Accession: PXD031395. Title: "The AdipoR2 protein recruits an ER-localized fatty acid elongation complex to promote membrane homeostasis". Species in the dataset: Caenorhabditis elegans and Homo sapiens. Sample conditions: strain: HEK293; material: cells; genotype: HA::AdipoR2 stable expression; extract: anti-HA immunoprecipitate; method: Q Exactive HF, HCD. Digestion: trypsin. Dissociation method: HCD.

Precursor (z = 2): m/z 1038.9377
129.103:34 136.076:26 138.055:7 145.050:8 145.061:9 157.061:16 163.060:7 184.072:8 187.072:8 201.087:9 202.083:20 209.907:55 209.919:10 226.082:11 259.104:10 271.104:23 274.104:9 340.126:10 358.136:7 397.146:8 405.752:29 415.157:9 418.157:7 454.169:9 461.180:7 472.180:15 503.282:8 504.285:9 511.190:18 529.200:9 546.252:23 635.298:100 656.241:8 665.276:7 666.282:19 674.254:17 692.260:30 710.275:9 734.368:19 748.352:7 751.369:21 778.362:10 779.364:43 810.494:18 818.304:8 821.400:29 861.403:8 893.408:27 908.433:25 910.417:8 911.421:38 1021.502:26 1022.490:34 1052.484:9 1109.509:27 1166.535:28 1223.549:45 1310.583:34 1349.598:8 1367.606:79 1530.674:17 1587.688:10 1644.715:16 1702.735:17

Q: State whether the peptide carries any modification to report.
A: No, nothing to report.

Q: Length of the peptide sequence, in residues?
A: The peptide is 26 residues long.

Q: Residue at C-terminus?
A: A (alanine).

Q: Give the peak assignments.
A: 635.298 y7 | 734.368 y8 +V | 821.400 y9 +S | 908.433 y10 +S | 1052.484 y12 +GS | 1109.509 y13 +G | 1166.535 y14 +G | 1223.549 y15 +G | 1310.583 y16 +S | 1367.606 y17 +G | 1530.674 y18 +Y | 1587.688 y19 +G | 1644.715 y20 +G | 202.083 b3 +GGS | 710.275 b9 | 201.087 y2-H2O | 546.252 y13-H2O^2 | 1349.598 y17-H2O | 184.072 b3-H2O | 271.104 b4-H2O | 358.136 b5-H2O | 415.157 b6-H2O | 472.180 b7-H2O | 529.200 b8-H2O | 692.260 b9-H2O | 145.061 int(GS) | 187.072 int(GE) | 259.104 int(SGGG) | 274.104 int(SGE) | 136.076 imm. Y

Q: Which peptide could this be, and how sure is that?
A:
- GGSSSGGGYGSGGGGSSSVKGSSGEA | 0.99